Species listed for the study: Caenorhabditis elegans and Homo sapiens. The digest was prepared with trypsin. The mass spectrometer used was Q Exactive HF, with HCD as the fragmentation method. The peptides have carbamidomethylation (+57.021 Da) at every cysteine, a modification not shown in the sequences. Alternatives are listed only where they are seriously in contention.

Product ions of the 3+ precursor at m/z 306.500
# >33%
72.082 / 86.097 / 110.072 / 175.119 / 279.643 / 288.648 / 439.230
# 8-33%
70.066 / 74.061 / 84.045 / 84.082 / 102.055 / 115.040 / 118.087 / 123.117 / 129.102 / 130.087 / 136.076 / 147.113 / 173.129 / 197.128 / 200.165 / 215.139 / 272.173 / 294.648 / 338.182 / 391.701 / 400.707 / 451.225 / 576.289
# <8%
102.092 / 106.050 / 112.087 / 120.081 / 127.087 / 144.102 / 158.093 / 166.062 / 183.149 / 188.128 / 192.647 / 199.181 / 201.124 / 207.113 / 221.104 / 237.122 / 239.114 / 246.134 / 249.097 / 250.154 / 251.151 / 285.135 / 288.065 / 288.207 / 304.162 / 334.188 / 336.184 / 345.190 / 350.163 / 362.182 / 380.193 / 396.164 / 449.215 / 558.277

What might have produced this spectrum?
VELHTYR
ID confidence: almost certain, 99%

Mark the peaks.
72.082,V immonium
74.061,T immonium
84.045,E-H2O immonium
86.097,L/I immonium
102.055,E immonium
110.072,H immonium
112.087,R-NH3 immonium
136.076,Y immonium
158.093,y1-NH3
175.119,y1
201.124,a2
221.104,int HT-H2O
239.114,int HT
251.151,int LH
279.643,y4-H2O(2+)
288.648,y4(2+)
336.184,y5-H2O(2+)
338.182,y2
345.190,y5(2+)
362.182,int ELH-H2O
380.193,int ELH
400.707,y6-H2O(2+)
439.230,y3
558.277,y4-H2O
576.289,y4

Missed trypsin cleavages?
No missed cleavages.

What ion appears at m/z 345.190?
The signal at m/z 345.190 corresponds to y5(2+), namely the last 5 residues (LHTYR), charge 2+.

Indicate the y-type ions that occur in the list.
y1, y2, y3, y4 and y5.